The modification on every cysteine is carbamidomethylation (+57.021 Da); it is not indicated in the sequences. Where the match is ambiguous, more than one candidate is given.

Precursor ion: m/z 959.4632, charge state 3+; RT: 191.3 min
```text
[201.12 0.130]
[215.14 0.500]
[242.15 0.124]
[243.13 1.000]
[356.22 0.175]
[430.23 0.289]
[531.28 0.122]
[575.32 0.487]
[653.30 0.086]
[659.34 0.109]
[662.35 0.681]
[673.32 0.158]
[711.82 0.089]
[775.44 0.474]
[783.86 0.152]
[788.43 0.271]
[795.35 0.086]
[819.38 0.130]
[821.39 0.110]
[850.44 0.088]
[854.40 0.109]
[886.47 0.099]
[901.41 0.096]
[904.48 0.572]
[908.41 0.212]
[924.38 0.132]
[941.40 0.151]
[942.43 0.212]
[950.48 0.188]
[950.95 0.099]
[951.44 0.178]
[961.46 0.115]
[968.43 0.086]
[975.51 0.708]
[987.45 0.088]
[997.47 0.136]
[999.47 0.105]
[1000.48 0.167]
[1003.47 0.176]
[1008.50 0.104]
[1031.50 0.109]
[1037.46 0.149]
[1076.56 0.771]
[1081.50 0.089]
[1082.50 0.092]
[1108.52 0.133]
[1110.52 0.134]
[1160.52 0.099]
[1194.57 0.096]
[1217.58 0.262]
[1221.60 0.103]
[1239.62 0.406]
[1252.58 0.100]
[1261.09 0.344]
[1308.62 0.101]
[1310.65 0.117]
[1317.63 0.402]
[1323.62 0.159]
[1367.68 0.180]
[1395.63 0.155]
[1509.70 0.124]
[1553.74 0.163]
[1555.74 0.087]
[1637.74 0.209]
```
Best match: LELSSQNVHWEGEGAYTAEISPSMLK [confident, 99%]
Chemical formula: C126H194N32O43S
Bonds covered: 16 of 25
Observed mass: 2875.368 Da
Matched peaks:
```text
[201.12 0.130] <internal LS>
[215.14 0.500] <a2>
[242.15 0.124] <unassigned>
[243.13 1.000] <b2>
[356.22 0.175] <b3>
[430.23 0.289] <unassigned>
[531.28 0.122] <unassigned>
[575.32 0.487] <y5>
[653.30 0.086] <unassigned>
[659.34 0.109] <unassigned>
[662.35 0.681] <y6>
[673.32 0.158] <unassigned>
[711.82 0.089] <unassigned>
[775.44 0.474] <y7>
[783.86 0.152] <b14^2>
[788.43 0.271] <unassigned>
[795.35 0.086] <unassigned>
[819.38 0.130] <b15^2>
[821.39 0.110] <unassigned>
[850.44 0.088] <unassigned>
[854.40 0.109] <unassigned>
[886.47 0.099] <y8-H2O>
[901.41 0.096] <unassigned>
[904.48 0.572] <y8>
[908.41 0.212] <unassigned>
[924.38 0.132] <unassigned>
[941.40 0.151] <unassigned>
[942.43 0.212] <b17-H2O^2>
[950.48 0.188] <unassigned>
[950.95 0.099] <unassigned>
[951.44 0.178] <b17^2>
[961.46 0.115] <unassigned>
[968.43 0.086] <unassigned>
[975.51 0.708] <y9>
[987.45 0.088] <unassigned>
[997.47 0.136] <unassigned>
[999.47 0.105] <unassigned>
[1000.48 0.167] <unassigned>
[1003.47 0.176] <y18^2>
[1008.50 0.104] <b9>
[1031.50 0.109] <unassigned>
[1037.46 0.149] <unassigned>
[1076.56 0.771] <y10>
[1081.50 0.089] <unassigned>
[1082.50 0.092] <unassigned>
[1108.52 0.133] <unassigned>
[1110.52 0.134] <unassigned>
[1160.52 0.099] <unassigned>
[1194.57 0.096] <b10>
[1217.58 0.262] <y22^2>
[1221.60 0.103] <y11-H2O>
[1239.62 0.406] <y11>
[1252.58 0.100] <y23-NH3^2>
[1261.09 0.344] <y23^2>
[1308.62 0.101] <y24-H2O^2>
[1310.65 0.117] <y12>
[1317.63 0.402] <y24^2>
[1323.62 0.159] <b11>
[1367.68 0.180] <y13>
[1395.63 0.155] <unassigned>
[1509.70 0.124] <b13>
[1553.74 0.163] <y15>
[1555.74 0.087] <unassigned>
[1637.74 0.209] <b15>
```

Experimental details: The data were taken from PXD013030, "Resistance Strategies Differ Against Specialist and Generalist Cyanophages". The sample: organism: Synechococcus; treatment: cyanophage infection. The peptides result from digestion with trypsin. For these measurements the instrument was Q Exactive and fragmentation was done by HCD.